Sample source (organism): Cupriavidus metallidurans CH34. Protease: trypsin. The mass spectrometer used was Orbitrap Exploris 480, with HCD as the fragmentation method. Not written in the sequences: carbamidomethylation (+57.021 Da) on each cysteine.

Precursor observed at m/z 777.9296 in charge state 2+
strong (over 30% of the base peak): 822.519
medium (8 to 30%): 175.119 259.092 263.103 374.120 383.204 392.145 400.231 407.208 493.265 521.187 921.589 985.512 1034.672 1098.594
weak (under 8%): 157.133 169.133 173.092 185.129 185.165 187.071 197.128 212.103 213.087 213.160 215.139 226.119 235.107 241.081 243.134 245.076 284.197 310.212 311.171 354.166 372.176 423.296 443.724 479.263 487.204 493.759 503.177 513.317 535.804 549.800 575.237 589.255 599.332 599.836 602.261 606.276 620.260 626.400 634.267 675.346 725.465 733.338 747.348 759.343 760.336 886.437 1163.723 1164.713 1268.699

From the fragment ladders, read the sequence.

Given a precursor m/z of 777.9296 and a charge of 2+, the neutral mass equals 1553.845 Da.

Take water plus a proton (19.018) as the start and read the y series from the C-terminus:
y1 175.119: +156.101 = R
y3 400.231: +225.112 = a gap that may be P + Q (this step gives no order)
y4 513.317: +113.086 = L/I
y5 626.400: +113.083 = L/I
y6 725.465: +99.065 = V
y7 822.519: +97.054 = P
y8 921.589: +99.070 = V
y9 1034.672: +113.083 = L/I
y10 1163.723: +129.051 = E
Spacing between the final y ion and MH+: 391.13 = a gap that this step does not resolve

b series, N-terminal end first, starting from the mass of a proton (1.007):
b2 263.103: +262.096 = a gap that may be D + F, or M + M (this step gives no order)
b3 392.145: +129.042 = E
b4 521.187: +129.042 = E
b5 634.267: +113.080 = L/I
b6 733.338: +99.071 = V

Reading, N- to C-terminus: <gap 262.096>EELVPVLL<gap 225.112>R (unresolved stretches are given as masses). Each L may be isoleucine.

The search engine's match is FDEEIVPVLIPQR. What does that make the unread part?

262.096: FD, 262.095 by calculation
225.112: PQ, 225.111 by calculation
The peptide's calculated mass is 1553.845 Da.

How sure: 99%
Annotated peaks:
mz,ion
822.519,y7
921.589,y8
400.231,y3
521.187,b4
374.120,DEE internal
263.103,b2
175.119,y1
259.092,EE internal
392.145,b3
383.204,y3-17
1034.672,y9
310.212,IVP internal
197.128,VP internal
245.076,DE internal
235.107,a2
487.204,DEEI internal
513.317,y4
372.176,EEI internal
626.400,y5
606.276,a5
634.267,b5
1163.723,y10
213.160,IV internal
503.177,b4-18
241.081,EE-18 internal
185.165,IV-28 internal
354.166,EEI-18 internal
169.133,VP-28 internal
423.296,PVLI internal
725.465,y6
243.134,EI internal
215.139,EI-28 internal
226.119,PQ internal
733.338,b6